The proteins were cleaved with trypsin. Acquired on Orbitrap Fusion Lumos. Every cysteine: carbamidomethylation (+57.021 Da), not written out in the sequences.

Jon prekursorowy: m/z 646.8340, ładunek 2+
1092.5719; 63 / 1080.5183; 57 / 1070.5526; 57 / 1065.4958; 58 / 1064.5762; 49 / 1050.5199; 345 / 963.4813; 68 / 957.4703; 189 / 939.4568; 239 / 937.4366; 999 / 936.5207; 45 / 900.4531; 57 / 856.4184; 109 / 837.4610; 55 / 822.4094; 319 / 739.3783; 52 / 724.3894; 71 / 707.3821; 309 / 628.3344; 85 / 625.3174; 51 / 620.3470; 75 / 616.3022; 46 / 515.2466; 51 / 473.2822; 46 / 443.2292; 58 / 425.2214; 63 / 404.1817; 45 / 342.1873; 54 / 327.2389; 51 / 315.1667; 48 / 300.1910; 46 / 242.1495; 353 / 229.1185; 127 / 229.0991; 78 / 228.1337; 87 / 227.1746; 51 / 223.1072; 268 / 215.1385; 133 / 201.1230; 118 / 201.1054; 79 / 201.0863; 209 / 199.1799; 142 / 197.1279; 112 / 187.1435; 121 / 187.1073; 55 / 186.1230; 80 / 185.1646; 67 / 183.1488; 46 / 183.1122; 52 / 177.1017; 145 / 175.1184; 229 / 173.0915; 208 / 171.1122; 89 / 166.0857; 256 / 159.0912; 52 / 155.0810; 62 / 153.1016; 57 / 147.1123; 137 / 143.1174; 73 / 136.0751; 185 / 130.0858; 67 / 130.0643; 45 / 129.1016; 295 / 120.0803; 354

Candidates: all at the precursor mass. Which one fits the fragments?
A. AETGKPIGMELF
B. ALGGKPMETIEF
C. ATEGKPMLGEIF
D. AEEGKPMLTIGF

D, AEEGKPMLTIGF. How many b and y ions match? 4 for A, 3 for B, 3 for C and 8 for D.

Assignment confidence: 99%
Peak assignments: [(120.0803, "immonium F"), (166.0857, "y1+"), (173.0915, "a2+"), (201.0863, "b2+"), (223.1072, "y2+"), (315.1667, "int. EGK"), (443.2292, "int. PMLT"), (515.2466, "b5+"), (856.4184, "b8+"), (939.4568, "b9-H2O+"), (957.4703, "b9+"), (1070.5526, "b10+"), (1092.5719, "y10+")]